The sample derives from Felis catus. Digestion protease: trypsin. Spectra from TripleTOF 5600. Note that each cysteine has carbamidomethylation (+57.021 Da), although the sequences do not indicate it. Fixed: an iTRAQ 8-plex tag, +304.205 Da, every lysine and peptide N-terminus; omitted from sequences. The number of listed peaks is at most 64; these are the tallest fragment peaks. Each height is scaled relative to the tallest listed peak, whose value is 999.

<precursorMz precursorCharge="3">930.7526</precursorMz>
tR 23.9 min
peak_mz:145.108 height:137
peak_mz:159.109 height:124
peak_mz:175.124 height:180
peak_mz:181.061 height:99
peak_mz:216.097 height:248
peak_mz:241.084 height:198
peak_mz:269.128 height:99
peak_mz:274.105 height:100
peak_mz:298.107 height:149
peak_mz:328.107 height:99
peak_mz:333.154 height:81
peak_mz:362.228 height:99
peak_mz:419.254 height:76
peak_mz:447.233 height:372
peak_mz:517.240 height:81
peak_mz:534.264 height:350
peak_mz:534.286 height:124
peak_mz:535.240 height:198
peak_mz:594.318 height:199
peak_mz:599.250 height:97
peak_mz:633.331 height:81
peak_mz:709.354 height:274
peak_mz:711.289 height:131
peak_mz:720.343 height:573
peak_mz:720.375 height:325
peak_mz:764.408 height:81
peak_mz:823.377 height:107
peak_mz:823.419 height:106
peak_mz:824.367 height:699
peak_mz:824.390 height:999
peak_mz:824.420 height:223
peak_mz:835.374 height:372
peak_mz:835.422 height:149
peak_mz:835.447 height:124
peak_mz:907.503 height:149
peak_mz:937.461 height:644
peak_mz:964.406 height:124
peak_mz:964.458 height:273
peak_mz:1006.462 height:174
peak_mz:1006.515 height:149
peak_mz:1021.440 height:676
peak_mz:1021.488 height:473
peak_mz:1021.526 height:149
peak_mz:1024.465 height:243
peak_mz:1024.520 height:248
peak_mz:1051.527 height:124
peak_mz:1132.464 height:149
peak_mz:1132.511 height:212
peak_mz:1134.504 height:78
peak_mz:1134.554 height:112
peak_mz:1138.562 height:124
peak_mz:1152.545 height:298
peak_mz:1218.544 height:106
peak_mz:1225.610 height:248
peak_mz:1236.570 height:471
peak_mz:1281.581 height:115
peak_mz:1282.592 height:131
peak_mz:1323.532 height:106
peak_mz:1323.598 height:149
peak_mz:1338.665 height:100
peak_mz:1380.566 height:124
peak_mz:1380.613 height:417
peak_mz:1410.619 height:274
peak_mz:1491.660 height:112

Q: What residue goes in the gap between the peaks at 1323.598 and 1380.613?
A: The difference is 57.015, which corresponds to glycine (G), residue mass 57.021.

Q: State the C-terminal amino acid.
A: R = arginine.

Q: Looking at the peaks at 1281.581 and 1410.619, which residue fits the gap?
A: The residue mass of glutamate (E) is 129.043, which matches the gap of 129.038.

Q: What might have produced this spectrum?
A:
1) GTMDDISQEEGSSQGEDSVSGSQR - 99%

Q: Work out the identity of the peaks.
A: int(SQ) 216.097; int(EGS) 274.105; b1 362.228; y4 447.233; y5-NH3 517.240; y5 534.264; b3 594.318; y6 633.331; b4 709.354; y7 720.375; b5 824.367; y8 835.374; b6 937.461; b7-H2O 1006.462; y10 1021.440; b8-H2O 1134.554; b8 1152.545; y12-H2O 1218.544; y12 1236.570; b9 1281.581; b9 13C 1282.592; y13 1323.598; y14 1380.613; b10 1410.619; y15-H2O 1491.660